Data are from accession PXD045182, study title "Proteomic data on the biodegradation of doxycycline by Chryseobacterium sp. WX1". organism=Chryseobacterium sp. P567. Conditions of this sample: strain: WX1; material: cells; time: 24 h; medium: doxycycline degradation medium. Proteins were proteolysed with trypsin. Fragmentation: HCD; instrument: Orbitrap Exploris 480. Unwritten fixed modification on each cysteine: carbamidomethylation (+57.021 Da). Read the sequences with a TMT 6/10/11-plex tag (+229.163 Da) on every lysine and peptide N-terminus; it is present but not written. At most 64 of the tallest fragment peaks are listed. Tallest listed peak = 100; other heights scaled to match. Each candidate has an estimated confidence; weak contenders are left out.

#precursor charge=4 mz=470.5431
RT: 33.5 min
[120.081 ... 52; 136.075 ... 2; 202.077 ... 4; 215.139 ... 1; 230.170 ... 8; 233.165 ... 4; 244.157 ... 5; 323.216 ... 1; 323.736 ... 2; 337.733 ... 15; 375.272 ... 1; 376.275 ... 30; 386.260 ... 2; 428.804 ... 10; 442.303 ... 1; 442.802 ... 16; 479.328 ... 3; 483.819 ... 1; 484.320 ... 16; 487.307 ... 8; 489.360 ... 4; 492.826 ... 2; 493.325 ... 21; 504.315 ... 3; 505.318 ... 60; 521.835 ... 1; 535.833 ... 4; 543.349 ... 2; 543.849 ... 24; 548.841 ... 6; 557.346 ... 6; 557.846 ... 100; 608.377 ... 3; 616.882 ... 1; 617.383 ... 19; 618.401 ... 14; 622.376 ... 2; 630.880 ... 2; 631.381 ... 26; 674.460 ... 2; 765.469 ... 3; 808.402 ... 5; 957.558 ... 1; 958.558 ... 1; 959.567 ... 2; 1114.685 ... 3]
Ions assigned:
  120.08 immonium F
  215.14 int(IT)
  230.17 intact tag
  244.16 y2-H2O++
  337.73 b2++
  376.28 y1
  386.26 b3++
  442.80 b4++
  484.32 b5-H2O++
  487.31 y2-H2O
  493.33 b5++
  505.32 y2
  548.84 b6-H2O++
  557.85 b6++
  618.40 y3
  622.38 b7-H2O++
  631.38 b7++
  674.46 b2
  765.47 y4
  1114.69 b6
Match: SKPITEFIEK [0.99]
Mods: only the fixed ones; Precursor mass error: -0.1 ppm; Bond coverage: 8 of 9; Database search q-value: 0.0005; Neutral mass: 1878.143 Da; Stretches of unproven order: S1-K2